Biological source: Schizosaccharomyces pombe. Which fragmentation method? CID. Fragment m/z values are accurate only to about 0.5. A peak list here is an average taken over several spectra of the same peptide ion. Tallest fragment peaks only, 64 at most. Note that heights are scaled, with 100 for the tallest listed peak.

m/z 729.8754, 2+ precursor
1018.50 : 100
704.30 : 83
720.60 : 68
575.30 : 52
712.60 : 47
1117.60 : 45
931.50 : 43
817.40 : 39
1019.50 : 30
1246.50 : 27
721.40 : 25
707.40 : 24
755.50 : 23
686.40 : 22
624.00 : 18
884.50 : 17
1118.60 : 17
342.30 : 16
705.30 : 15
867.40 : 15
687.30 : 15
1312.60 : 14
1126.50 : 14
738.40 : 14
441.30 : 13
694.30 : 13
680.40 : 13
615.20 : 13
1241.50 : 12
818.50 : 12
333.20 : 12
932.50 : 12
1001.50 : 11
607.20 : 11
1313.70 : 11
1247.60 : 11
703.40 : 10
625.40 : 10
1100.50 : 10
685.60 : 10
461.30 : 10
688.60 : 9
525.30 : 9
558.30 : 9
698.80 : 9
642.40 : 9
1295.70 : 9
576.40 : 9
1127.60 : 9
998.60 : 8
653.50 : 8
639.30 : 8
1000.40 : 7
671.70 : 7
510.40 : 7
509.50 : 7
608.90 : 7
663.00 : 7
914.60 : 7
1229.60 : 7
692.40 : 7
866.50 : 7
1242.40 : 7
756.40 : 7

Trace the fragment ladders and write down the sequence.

The precursor at m/z 729.8754, charge 2+, has a neutral mass of 1457.736 Da.

y-ion ladder, read starting at the C-terminus, from H2O plus a proton (19.018):
y 333.20: +314.18 = a gap that could be K/Q + W
y 461.30: +128.10 = K/Q
y 575.30: +114.00 = N
y 704.30: +129.00 = E
y 817.40: +113.10 = L/I
y 931.50: +114.10 = N
y 1018.50: +87.00 = S
y 1117.60: +99.10 = V
y 1246.50: +128.90 = E
Step from the last y ion to MH+: 212.24 = a gap that could be D + P, or L/I + V

b series read N-terminus first; origin at a proton (1.007):
b 342.30: +341.29 = unidentified residues
b 441.30: +99.00 = V
b 642.40: +201.10 = a gap that could be N + S
b 755.50: +113.10 = L/I
b 884.50: +129.00 = E
b 998.60: +114.10 = N
b 1126.50: +127.90 = K/Q
b 1241.50: +115.00 = D
b 1312.60: +71.10 = A
Remaining mass between the last b ion and MH+ - H2O: 128.13 = K/Q

So far the sequence reads {212.24}EVSNLEN(K/Q)DA(K/Q), with masses in place of the unread parts. Mass does not tell L from I, so L stands for either.

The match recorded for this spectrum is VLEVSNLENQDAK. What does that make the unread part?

212.24: VL, 212.152 by calculation
Peptide mass: 1457.736 Da (calculated).

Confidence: firm, 99%
Ions assigned:
1018.50,y9
704.30,y6
720.60,precursor-H2O++
575.30,y5
1117.60,y10
931.50,y8
817.40,y7
1019.50,y9 iso1
1246.50,y11
755.50,b7
624.00,y11++
884.50,b8
1118.60,y10 iso1
342.30,b3
705.30,y6 iso1
867.40,b8-NH3
1312.60,b12
1126.50,b10
738.40,b7-NH3
441.30,b4
680.40,y12++
1241.50,b11
818.50,y7 iso1
333.20,y3
932.50,y8 iso1
1001.50,y9-NH3
1313.70,b12 iso1
1247.60,y11 iso1
625.40,b6-NH3
1100.50,y10-NH3
461.30,y4
558.30,y5-NH3
642.40,b6
1295.70,b12-NH3
576.40,y5 iso1
1127.60,b10 iso1
998.60,b9
1000.40,y9-H2O
510.40,b5-H2O
1229.60,y11-NH3
866.50,b8-H2O
1242.40,b11 iso1
756.40,b7 iso1